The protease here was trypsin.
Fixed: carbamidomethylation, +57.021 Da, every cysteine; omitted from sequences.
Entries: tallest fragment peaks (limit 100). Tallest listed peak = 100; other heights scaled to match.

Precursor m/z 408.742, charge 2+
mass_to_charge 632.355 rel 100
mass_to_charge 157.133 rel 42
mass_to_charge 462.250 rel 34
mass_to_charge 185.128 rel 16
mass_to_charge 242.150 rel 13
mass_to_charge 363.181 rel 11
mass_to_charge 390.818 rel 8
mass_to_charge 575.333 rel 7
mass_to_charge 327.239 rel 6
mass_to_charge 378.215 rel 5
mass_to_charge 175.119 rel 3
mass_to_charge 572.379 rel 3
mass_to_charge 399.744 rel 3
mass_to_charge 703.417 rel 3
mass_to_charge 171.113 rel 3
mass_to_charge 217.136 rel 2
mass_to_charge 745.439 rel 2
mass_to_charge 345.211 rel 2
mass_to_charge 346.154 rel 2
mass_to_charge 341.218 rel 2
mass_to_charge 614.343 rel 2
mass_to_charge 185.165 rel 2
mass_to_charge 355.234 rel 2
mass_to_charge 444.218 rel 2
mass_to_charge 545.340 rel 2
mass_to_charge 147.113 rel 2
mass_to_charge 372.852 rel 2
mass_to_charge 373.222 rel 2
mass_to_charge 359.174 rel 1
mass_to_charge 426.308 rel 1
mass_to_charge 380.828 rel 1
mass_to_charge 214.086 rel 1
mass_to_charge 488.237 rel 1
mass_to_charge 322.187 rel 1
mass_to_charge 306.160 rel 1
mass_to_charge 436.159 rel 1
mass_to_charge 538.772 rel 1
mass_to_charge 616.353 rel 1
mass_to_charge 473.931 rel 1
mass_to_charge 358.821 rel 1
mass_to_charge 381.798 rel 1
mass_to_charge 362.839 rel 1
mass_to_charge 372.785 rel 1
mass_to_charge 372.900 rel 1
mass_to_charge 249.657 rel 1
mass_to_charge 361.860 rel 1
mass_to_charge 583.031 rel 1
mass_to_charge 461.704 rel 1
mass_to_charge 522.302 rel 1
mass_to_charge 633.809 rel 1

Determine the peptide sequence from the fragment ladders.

Taking the precursor at m/z 408.742 with its charge of 2+, we get a neutral mass of 815.469 Da.

From the C-terminus, the y series, with water plus one proton (19.018) as its origin:
y1 175.119: +156.101 = R
y2 306.160: +131.041 = M
y3 363.181: +57.021 = G
y4 462.250: +99.069 = V
y5 575.333: +113.083 = L/I
y6 632.355: +57.022 = G
y7 745.439: +113.084 = L/I
Delta (MH+ - last y): 71.04 = A

b series, N-terminal end first, starting from the mass of a proton (1.007):
b2 185.128: +184.121 = tentatively A + L/I, order unknown
b3 242.150: +57.022 = G
b4 355.234: +113.084 = L/I

Match: ALGLVGMR, calculated mass 815.469 Da. Telling L from I takes more than these masses.

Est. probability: 99%
Assignments: y1 175.119, y2 306.160, y3 363.181, y4 462.250, y5 575.333, y6 632.355, y7 745.439, y7++ 373.222, b2 185.128, b3 242.150, b4 355.234, y3-NH3 346.154, a2 157.133, a4 327.239, internal LG 171.113